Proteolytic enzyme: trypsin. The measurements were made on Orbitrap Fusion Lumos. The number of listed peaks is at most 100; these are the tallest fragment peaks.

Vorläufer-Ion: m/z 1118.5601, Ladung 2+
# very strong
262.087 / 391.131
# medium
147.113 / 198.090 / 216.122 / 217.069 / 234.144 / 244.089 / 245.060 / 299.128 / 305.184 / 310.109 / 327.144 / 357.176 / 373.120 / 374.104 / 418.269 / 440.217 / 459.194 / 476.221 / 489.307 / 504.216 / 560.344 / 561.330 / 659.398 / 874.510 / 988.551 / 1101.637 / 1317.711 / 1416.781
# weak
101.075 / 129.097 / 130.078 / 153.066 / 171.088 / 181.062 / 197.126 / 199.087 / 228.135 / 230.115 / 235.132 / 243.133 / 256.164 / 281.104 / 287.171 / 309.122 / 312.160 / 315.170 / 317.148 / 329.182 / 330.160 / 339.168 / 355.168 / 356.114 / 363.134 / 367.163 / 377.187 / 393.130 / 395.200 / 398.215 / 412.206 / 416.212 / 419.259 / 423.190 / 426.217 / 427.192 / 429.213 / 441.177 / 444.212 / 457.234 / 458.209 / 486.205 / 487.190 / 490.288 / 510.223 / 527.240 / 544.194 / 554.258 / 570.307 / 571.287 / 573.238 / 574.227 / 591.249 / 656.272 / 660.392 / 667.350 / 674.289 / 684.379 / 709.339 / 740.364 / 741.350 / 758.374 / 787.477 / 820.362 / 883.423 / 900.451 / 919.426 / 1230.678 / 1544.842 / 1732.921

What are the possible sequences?
M(ox)NEISTQVSELNSQVAALASK (confidence 99%)

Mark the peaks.
y1 147.113, b2-CH4SO 198.090, internal-QV 228.135, internal-TQ 230.115, y2 234.144, internal-EI 243.133, b2-NH3 245.060, b2 262.087, y3-H2O 287.171, y3 305.184, internal-QVS 315.170, internal-STQ 317.148, internal-TQV 329.182, a3 363.134, b3-H2O 373.120, b3-NH3 374.104, b3 391.131, y4 418.269, internal-NSQV 429.213, b4-CH4SO 440.217, internal-NEIS 444.212, a4 476.221, b4-H2O 486.205, b4-NH3 487.190, y5 489.307, b4 504.216, y6 560.344, b5-H2O 573.238, b5-NH3 574.227, b5 591.249, b6-H2O 674.289, y8 787.477, b7 820.362, y9 874.510, b8 919.426, y10 988.551, y11 1101.637, y12 1230.678, y13 1317.711, y14 1416.781, y15 1544.842, y17 1732.921

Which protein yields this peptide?
Major outer membrane lipoprotein Lpp (lpp, Q9KNA6), residues 68 to 88.

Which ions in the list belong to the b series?
b2, b3, b4, b5, b7 and b8.

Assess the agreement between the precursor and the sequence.
From the calculated m/z, 1118.5599, an error of +0.2 ppm follows.